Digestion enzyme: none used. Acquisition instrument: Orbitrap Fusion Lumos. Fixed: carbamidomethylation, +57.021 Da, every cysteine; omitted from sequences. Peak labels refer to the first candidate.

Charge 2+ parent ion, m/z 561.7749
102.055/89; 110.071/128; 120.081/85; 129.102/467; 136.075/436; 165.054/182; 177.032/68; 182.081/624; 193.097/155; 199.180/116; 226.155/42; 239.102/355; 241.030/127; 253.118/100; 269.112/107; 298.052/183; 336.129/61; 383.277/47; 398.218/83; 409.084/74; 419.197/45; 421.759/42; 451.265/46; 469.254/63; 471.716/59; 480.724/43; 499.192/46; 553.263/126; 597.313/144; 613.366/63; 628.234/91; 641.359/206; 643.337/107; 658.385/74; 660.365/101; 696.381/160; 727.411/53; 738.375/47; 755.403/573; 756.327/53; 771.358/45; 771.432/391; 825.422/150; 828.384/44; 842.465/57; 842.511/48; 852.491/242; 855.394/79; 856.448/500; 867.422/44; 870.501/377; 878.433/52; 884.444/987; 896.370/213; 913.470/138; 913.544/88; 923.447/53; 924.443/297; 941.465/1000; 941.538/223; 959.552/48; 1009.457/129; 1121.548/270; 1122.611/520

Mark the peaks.
y1 +Y 182.081 | y2 +G 239.102 | y7 896.370 | y8 +L 1009.457 | b3 +LLR 383.277 | b5 +EE 641.359 | b6 +N 755.403 | b7 +E 884.444 | b8 +G 941.465 | b6-NH3 738.375 | b7-NH3 867.422 | b8-H2O 923.447 | b8-NH3 924.443 | a2 199.180 | a5 613.366 | a6 727.411 | a7 856.448 | a8 913.470 | prec-NH3^2 553.263 | E immonium 102.055 | Y immonium 136.075

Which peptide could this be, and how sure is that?
- LLREENEGY	0.99

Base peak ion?
The ion b8 accounts for m/z 941.465: the first 8 residues (LLREENEG), charge 1+.

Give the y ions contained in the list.
y1, y2, y7 and y8.

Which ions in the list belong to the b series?
b3, b5, b6, b7 and b8.

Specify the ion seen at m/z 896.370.
The peak at m/z 896.370 belongs to y7, i.e. the last 7 residues (REENEGY), charge 1+.